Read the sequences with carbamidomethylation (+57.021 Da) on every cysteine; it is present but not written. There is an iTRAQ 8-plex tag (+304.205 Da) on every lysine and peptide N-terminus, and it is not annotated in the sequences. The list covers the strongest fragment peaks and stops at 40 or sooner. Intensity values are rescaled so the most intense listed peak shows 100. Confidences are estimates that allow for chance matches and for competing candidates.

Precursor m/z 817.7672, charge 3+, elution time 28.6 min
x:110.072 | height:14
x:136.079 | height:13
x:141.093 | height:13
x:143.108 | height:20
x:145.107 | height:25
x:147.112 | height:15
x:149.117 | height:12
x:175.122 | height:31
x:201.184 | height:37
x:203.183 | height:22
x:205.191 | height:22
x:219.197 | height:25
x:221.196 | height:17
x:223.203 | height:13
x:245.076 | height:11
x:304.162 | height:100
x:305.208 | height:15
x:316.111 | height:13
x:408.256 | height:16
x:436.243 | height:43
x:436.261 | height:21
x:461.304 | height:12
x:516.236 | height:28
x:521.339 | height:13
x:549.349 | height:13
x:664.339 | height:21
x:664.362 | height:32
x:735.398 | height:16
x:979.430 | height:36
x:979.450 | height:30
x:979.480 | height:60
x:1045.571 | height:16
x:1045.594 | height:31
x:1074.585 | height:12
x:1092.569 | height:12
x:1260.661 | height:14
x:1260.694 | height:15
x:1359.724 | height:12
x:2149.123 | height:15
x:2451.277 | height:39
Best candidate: MLDAEDIVNTPKPDER [almost certain, 99%]
Elemental formula: C91[13C]14H175N27[15N]2O35S; Monoisotopic mass: 2450.2936 Da; Intensity explained: 44%; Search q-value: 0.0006; Residues the ladder does not order: E5-D6, N9-T10, P11-K12, P13-D14
Ion assignments:
- 175.122: y1
- 304.162: y2
- 516.236: y4
- 1045.594: y6
- 1260.694: y8
- 436.261: b1
- 549.349: b2
- 664.362: b3
- 735.398: b4
- 979.480: b6
- 1092.569: b7
- 1074.585: b14++
- 408.256: a1
- 521.339: a2
- 245.076: int. ED

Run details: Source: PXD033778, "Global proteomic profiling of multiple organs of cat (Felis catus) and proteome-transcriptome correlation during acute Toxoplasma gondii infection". This one is from Felis catus. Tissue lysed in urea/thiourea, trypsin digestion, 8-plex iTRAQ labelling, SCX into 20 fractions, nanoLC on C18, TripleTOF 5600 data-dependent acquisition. Conditions of this sample: time: 7 days post-infection. Digestion enzyme: trypsin. Mass spectrometer: TripleTOF 5600.